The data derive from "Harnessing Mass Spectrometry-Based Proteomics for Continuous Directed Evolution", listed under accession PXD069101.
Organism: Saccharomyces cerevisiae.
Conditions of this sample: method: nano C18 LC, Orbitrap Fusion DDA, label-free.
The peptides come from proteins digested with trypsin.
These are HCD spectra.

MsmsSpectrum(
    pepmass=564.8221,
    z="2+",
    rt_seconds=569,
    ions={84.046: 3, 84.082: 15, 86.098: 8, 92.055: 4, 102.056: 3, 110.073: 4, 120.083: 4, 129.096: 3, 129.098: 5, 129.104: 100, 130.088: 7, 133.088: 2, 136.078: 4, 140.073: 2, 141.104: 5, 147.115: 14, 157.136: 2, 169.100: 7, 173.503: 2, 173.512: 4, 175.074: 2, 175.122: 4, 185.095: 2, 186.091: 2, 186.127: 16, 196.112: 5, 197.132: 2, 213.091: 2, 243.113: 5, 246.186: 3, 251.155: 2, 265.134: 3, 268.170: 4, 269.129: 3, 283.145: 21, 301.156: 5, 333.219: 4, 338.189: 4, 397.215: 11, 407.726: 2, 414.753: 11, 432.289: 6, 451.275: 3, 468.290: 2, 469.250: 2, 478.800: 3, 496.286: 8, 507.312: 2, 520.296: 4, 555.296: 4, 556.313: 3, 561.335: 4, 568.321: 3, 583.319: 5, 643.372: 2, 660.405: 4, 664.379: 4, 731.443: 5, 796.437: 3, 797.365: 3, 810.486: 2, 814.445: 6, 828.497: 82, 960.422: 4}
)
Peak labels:
147.115: y1 +K
246.186: y2 +V
333.219: y3 +S
432.289: y4 +V
561.335: y5 +E
660.405: y6 +V
731.443: y7 +A
828.497: y8 +P
414.753: y8^2+
478.800: y9^2+ +K
507.312: y10^2+ +G
301.156: b3 +DGK
469.250: b5 +PA
568.321: b6 +V
796.437: b8 +EV
129.104: y1-H2O
130.088: y1-NH3
643.372: y6-NH3
810.486: y8-H2O
283.145: b3-H2O
556.313: p-NH3^2+
268.170: int(PAV)
397.215: int(PAVE)
496.286: int(PAVEV)
583.319: int(PAVEVS)
84.046: Imm-E-H2O
84.082: Imm-K-NH3
102.056: Imm-E
First choice: DGKPAVEVSVK
Confidence: very strong, 99%
Modifications: none; Molecular formula: C49H85N13O17; Calculated mass: 1127.6186 Da; Explained intensity: 71%; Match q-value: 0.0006; From protein: Endoplasmic reticulum chaperone BiP (KAR2, P16474); Location: 144-154; Species: Saccharomyces cerevisiae; Observed mass: 1127.630 Da; Order not fixed by the main ion series: none